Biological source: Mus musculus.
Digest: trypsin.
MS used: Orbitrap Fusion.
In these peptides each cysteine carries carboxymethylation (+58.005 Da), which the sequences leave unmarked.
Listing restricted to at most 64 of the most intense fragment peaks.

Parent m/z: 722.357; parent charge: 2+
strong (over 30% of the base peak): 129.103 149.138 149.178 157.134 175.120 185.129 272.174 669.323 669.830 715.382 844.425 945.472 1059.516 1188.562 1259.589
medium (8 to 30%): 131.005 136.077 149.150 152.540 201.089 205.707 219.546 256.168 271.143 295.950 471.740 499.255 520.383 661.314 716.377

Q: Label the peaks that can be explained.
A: 175.120 [y1 +R] | 272.174 [y2 +P] | 715.382 [y6] | 844.425 [y7 +E] | 945.472 [y8 +T] | 1059.516 [y9 +N] | 1188.562 [y10 +E] | 1259.589 [y11 +A] | 185.129 [b2 +LA] | 256.168 [b3 +A] | 499.255 [b5 +EN] | 157.134 [a2] | 201.089 [internal AE]

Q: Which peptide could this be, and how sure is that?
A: {"LAAENTENESLPR": 0.99}